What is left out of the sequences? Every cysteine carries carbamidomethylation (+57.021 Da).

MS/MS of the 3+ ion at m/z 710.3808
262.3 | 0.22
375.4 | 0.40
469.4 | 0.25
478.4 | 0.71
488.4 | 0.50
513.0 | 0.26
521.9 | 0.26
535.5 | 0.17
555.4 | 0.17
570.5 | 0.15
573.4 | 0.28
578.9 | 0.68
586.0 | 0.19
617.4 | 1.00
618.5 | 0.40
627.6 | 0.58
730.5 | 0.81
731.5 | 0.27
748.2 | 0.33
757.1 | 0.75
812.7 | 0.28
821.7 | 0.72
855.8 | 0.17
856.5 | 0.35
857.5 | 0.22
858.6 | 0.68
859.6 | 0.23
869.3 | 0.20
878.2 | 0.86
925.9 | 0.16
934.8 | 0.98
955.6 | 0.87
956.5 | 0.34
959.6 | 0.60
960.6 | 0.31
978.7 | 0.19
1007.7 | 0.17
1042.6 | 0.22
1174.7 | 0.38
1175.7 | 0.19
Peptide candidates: {"ERLSSEPGVSQTQLEILSR": "99%"}
Mods: none
Chemical formula: C89H153N27O33
Calculated mass: 2128.1124 Da
Precursor mass error: +3.8 ppm
Share of listed intensity explained: 91%
Cleavages seen: 11 of 18
Protein match: ASP external chaperone domain-containing protein (Bd0375, Q6MQT5)
Neutral mass: 2128.121 Da
Fragment annotation: y(5) = 617.4; b(17)²⁺ = 934.8; b(9) = 955.6; b(16)²⁺ = 878.2; y(6) = 730.5; b(14)²⁺ = 757.1; b(15)²⁺ = 821.7; b(9)²⁺ = 478.4; y(7) = 858.6; y(8) = 959.6; b(12)-H2O²⁺ = 627.6; y(4) = 488.4; y(5) 13C = 618.5; y(3) = 375.4; y(10) = 1174.7; b(8) = 856.5; b(9) 13C = 956.5; b(14)-H2O²⁺ = 748.2; y(8) 13C = 960.6; b(5) = 573.4; b(15)-H2O²⁺ = 812.7; y(6) 13C = 731.5; b(10)²⁺ = 521.9; b(10)-H2O²⁺ = 513.0; b(9)-H2O²⁺ or b(4)-NH3 = 469.4; y(7) 13C = 859.6; b(10) = 1042.6; y(2) = 262.3; b(8) 13C = 857.5; b(16)-H2O²⁺ = 869.3; b(11)²⁺ = 586.0; y(10) 13C = 1175.7; b(5)-H2O = 555.4; y(9)-H2O²⁺ = 535.5

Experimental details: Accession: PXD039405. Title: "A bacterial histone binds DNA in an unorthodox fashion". Conditions of this sample: organism: Bdellovibrio bacteriovorus; material: cells; extract: sucrose gradient top fraction (soluble cytosolic proteins); method: LTQ Orbitrap Velos, CID, 120 min stepped gradient. Proteolysis: trypsin. Dissociation method: CID. Fragment m/z values are accurate only to about 0.5.